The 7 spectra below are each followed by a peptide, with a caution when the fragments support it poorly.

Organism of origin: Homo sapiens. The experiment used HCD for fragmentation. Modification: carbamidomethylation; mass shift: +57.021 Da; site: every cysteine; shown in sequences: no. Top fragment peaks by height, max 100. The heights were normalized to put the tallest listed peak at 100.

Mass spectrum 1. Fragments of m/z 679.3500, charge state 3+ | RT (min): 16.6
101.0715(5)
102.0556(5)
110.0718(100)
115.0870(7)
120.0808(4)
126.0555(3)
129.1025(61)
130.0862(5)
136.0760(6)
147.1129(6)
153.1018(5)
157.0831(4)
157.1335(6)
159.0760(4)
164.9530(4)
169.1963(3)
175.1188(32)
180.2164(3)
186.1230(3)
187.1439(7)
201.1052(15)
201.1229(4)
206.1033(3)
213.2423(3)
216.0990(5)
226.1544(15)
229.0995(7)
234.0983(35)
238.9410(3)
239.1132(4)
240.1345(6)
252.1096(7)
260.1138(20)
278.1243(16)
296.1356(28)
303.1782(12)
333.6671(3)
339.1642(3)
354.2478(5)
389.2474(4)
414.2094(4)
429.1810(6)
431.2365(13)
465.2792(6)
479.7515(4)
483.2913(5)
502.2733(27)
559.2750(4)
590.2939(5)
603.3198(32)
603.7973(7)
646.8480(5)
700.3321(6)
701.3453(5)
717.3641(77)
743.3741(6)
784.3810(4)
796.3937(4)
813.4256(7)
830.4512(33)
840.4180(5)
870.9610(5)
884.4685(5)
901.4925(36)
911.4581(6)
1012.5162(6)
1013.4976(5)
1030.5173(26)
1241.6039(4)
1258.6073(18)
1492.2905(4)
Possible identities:
1. GTHPKKEPMEALNTAQGAR | 99%
Modifications: none
Species: Homo sapiens
Ion assignments: immonium H (110.0718); y7 (717.3641); y9 (901.4925); y8 (830.4512); y6 (603.3198); y1 (175.1188); b3 (296.1356); y5 (502.2733); y10 (1030.5173); y12 (1258.6073); b3-H2O (278.1243); int(PK) (226.1544); int(PM-CO) (201.1052); y4 (431.2365); y3 (303.1782); int(PM) (229.0995); y8-NH3 (813.4256); b11 2+ (603.7973); y7-NH3 (700.3321); int(PMEA) (429.1810); y10-H2O (1012.5162); int(PKKE) (483.2913); immonium E (102.0556); y16 2+ (870.9610); y9-NH3 (884.4685); int(NT) (216.0990); y10-NH3 (1013.4976); int(PKK) (354.2478); immonium Q (101.0715); int(TH) (239.1132); b10-H2O 2+ (559.2750); b2 (159.0760); y12-NH3 (1241.6039); y4-NH3 (414.2094)

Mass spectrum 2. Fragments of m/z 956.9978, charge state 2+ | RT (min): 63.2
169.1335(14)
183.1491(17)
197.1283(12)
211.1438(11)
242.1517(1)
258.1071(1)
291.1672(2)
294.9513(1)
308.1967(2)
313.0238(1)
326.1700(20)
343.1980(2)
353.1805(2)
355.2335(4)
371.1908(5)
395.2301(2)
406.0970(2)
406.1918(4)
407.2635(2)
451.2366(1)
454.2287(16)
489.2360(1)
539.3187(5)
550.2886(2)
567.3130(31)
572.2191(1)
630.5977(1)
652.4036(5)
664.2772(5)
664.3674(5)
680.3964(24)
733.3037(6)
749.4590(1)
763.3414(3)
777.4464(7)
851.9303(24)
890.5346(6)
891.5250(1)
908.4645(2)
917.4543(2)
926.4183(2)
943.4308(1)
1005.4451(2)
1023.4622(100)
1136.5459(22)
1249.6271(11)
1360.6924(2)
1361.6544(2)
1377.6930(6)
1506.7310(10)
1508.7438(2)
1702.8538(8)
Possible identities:
1. PIPVEQLIPYVEEDGSK | 99%
Modifications: none
Species: Homo sapiens
Ion assignments: y9 (1023.4622); int(PVEQL) (567.3130); int(PVEQLI) (680.3964); y15 2+ (851.9303); y10 (1136.5459); int(PVE) (326.1700); a2 (183.1491); int(PVEQ) (454.2287); int(PV-CO) (169.1335); int(PV) (197.1283); y11 (1249.6271); b2 (211.1438); y13 (1506.7310); y15 (1702.8538); b7 (777.4464); b8 (890.5346); y12 (1377.6930); int(PYVEED) (733.3037); int(EQL) (371.1908); y6 (664.2772); b6 (664.3674); int(QLI) (355.2335); y4 (406.1918); y7 (763.3414); y9-H2O (1005.4451); y8 (926.4183); y3 (291.1672); b4 (407.2635); int(EQL-H2O) (353.1805); y16 2+ (908.4645); b3 (308.1967); int(PYVE) (489.2360); int(EQ) (258.1071); a7 (749.4590); int(QL) (242.1517)

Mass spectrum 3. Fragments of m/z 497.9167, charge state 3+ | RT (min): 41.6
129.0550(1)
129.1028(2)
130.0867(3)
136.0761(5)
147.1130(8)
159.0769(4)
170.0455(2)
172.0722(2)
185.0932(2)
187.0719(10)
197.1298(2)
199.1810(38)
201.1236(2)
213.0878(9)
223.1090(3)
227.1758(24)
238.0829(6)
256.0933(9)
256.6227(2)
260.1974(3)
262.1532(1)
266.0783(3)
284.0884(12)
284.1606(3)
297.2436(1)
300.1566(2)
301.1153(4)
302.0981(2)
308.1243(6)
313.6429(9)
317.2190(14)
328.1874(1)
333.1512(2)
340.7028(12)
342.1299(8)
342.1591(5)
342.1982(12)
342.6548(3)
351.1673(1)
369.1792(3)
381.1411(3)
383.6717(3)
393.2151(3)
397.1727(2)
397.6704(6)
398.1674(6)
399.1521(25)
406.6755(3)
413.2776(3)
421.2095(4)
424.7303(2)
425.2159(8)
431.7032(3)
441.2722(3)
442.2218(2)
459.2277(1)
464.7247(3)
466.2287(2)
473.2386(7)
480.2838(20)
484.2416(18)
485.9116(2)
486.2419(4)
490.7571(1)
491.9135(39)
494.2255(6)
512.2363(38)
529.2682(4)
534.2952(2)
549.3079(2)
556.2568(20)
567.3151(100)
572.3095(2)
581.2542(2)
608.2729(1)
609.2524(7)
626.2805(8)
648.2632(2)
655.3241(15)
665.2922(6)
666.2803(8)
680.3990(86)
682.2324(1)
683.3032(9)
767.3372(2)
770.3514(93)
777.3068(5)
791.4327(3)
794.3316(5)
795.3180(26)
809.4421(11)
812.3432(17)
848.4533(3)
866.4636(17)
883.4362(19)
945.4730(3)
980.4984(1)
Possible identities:
1. PDEGLNGEISYGIK | 99%
Modifications: none
Species: Homo sapiens
Ion assignments: y5 (567.3151); y6 (680.3990); p-H2O 3+ (491.9135); b5 (512.2363); b8-NH3 (795.3180); b4 (399.1521); y4 (480.2838); a5 (484.2416); y8 (866.4636); b8 (812.3432); y3 (317.2190); y6 2+ (340.7028); int(DEG-H2O) (284.0884); y7 (809.4421); int(EG) (187.0719); b7 (683.3032); b2 (213.0878); b6 (626.2805); b3 (342.1299); y1 (147.1130); b7-NH3 (666.2803); b6-NH3 (609.2524); b7-H2O (665.2922); b5-H2O (494.2255); int(SYG) (308.1243); b8-H2O (794.3316); immonium Y (136.0761); int(EG-CO) (159.0769); int(ISYG) (421.2095); int(NGE) (301.1153); y1-NH3 (130.0867); b4-H2O (381.1411); y5 2+ (284.1606); y7-H2O (791.4327); y2 (260.1974); y8-H2O (848.4533); int(NG) (172.0722); int(IS) (201.1236); y1-H2O (129.1028); y8-H2O 2+ (424.7303); a2 (185.0932); int(EGL) (300.1566); int(DEG) (302.0981); y5-H2O (549.3079); b6-H2O (608.2729); y9 2+ (490.7571); y9 (980.4984)

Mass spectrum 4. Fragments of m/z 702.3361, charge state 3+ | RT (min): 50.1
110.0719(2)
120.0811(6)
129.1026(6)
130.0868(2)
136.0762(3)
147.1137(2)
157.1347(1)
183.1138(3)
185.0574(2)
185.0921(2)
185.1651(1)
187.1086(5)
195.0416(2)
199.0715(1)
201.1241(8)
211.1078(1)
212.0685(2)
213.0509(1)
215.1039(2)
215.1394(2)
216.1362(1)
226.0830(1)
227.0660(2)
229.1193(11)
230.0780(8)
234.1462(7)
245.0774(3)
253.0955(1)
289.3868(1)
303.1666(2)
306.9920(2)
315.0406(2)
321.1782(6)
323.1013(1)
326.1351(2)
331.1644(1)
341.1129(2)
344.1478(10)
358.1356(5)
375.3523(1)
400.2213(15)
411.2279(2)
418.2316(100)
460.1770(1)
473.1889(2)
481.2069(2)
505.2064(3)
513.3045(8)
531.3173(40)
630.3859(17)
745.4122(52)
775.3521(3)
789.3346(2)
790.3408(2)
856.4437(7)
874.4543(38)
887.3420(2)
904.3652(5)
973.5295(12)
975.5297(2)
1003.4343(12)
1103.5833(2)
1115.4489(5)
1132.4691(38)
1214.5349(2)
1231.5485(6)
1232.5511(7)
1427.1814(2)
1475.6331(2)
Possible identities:
1. N[Deamidated]NQFFHDVEVEDVLPSSK | 70%
2. NN[Deamidated]QFFHDVEVEDVLPSSK | 25%
Same sequence; the site is what is uncertain.
Species: Homo sapiens
Ion assignments, assuming the first: y4 (418.2316); y7 (745.4122); y5 (531.3173); y8 (874.4543); b9 (1132.4691); y6 (630.3859); y4-H2O (400.2213); y9 (973.5295); b8 (1003.4343); int(VE) (229.1193); int(DVE) (344.1478); int(VE-CO) (201.1241); b2 (230.0780); y5-H2O (513.3045); y2 (234.1462); b10 M+1 (1232.5511); y8-H2O (856.4437); b10 (1231.5485); y1-H2O (129.1026); y3 (321.1782); immonium F (120.0811); b3 (358.1356); int(DV-CO) (187.1086); b7 (904.3652); b9-NH3 (1115.4489); int(ED) (245.0774); b4 (505.2064); y3-H2O (303.1666); int(DVE-H2O) (326.1351); int(EVED) (473.1889); int(ED-H2O) (227.0660); int(DV) (215.1039); y1 (147.1137); immonium H (110.0719); y1-NH3 (130.0868); b6 (789.3346); b7-NH3 (887.3420); int(PS) (185.0921); b2-H2O (212.0685); b3-NH3 (341.1129); int(HDVE) (481.2069); y2-H2O (216.1362); b2-NH3 (213.0509); int(VE-H2O) (211.1078); int(HD) (253.0955)

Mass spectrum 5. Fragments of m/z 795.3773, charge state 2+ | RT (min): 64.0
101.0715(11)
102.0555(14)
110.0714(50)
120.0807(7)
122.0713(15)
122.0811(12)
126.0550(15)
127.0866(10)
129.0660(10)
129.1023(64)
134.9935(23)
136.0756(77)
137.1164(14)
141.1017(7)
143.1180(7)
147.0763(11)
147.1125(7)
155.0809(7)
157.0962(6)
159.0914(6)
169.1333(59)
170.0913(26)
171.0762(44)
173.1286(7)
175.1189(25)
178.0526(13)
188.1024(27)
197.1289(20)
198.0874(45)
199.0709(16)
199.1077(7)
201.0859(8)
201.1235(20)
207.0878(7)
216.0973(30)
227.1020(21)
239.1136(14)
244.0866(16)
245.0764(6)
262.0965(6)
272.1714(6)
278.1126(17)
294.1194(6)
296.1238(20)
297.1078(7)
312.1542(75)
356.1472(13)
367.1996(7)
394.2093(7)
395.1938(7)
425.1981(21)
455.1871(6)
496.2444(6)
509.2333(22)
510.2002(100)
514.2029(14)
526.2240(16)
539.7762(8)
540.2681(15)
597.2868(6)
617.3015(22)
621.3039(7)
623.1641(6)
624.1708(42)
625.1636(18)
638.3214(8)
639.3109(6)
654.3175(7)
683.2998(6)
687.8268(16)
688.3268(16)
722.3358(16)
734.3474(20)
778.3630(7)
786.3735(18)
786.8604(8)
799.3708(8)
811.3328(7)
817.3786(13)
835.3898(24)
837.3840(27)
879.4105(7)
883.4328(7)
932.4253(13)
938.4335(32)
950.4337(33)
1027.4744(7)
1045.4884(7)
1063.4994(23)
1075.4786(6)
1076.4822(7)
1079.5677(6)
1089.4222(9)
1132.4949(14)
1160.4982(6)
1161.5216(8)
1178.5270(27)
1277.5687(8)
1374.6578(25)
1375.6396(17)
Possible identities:
1. QSPVDIDTHTAKYD | 99%
Modifications: none
Species: Homo sapiens
Ion assignments: immonium Y (136.0756); int(PVD) (312.1542); immonium H (110.0714); b2-H2O (198.0874); y8 (950.4337); b2 (216.0973); y10 (1178.5270); a2 (188.1024); y12 (1374.6578); y7 (835.3898); y9 (1063.4994); b5-H2O (509.2333); y3 (425.1981); y6 (734.3474); b3-NH3 (296.1238); p-H2O 2+ (786.3735); y13-H2O 2+ (722.3358); y12 2+ M+1 (688.3268); y12 2+ (687.8268); b2-NH3 (199.0709); int(PVDID) (540.2681); y7-H2O (817.3786); y8-H2O (932.4253); a1 (101.0715); p-NH3 2+ (786.8604); b12-H2O 2+ (638.3214); y10-NH3 (1161.5216); b4-NH3 (395.1938); y9-H2O (1045.4884); b10-H2O (1076.4822); b4-H2O (394.2093); y2 (297.1078); int(DTHT) (455.1871); y5 (597.2868); y11 2+ (639.3109); y4 (496.2444)

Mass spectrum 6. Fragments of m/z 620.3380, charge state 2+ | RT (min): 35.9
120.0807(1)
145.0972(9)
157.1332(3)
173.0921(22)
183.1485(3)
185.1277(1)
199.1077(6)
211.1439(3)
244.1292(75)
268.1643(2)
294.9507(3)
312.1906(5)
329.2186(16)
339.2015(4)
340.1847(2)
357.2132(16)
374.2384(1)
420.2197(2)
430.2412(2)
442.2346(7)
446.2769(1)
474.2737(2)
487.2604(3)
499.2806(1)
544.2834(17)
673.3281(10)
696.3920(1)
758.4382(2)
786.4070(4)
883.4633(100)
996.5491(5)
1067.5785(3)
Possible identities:
1. TAALPLEGGPTGR | 99%
Modifications: none
Species: Homo sapiens
Ion assignments: y9 (883.4633); b3 (244.1292); b2 (173.0921); y6 (544.2834); a4 (329.2186); b4 (357.2132); y7 (673.3281); a2 (145.0972); y9 2+ (442.2346); int(PT) (199.1077); y10 (996.5491); y8 (786.4070); b4-H2O (339.2015); int(LP) (211.1439); y5 (487.2604); y11 (1067.5785); int(AL-CO) (157.1332); int(LP-CO) (183.1485); y4 (430.2412); int(PLE) (340.1847); int(AL) (185.1277); b7 (696.3920)

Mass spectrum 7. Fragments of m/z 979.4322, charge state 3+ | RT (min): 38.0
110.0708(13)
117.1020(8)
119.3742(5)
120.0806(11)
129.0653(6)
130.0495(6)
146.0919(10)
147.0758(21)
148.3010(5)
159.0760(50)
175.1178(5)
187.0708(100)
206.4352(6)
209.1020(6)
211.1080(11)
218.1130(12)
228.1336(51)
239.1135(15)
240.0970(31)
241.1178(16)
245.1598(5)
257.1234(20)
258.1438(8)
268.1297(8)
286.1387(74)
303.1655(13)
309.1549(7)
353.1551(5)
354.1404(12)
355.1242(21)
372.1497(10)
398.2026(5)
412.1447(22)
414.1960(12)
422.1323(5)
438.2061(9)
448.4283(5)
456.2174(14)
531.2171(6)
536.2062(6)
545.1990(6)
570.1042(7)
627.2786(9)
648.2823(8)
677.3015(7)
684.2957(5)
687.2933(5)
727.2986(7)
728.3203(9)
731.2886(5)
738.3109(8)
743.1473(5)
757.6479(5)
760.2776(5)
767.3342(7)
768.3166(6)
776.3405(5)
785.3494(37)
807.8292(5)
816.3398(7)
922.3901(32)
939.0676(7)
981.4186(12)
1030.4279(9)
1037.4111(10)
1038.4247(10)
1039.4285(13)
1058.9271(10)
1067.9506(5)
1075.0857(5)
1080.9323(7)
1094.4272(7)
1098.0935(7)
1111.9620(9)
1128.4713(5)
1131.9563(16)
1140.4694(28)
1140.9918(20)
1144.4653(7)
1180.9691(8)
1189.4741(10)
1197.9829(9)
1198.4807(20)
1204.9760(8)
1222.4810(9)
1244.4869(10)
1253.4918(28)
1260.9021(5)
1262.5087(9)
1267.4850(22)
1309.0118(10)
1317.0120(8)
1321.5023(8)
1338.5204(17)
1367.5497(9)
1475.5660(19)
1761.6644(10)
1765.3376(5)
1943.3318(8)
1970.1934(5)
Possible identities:
1. DAVQQDGFNSLNTAHATEN[Deamidated]HGTGNHTAQ | 70%
2. DAVQQDGFNSLN[Deamidated]TAHATENHGTGNHTAQ | 10%
3. another sequence or form | 20%
Same sequence; the site is what is uncertain.
Ion assignments, assuming the first: b2 (187.0708); b3 (286.1387); a2 (159.0760); y8 (785.3494); y1 (147.0758); y4 (456.2174); immonium H (110.0708); y2 (218.1130); b4 (414.1960); immonium F (120.0806); int(QQD) (372.1497); y4-H2O (438.2061); y7 (728.3203); y6 (627.2786); a3 (258.1438); b3-H2O (268.1297); y14 2+ (738.3109); y8-H2O (767.3342); y1-NH3 (130.0495); y8-NH3 (768.3166); y1-H2O (129.0653); int(NHT) (353.1551); b20-NH3 2+ (1067.9506)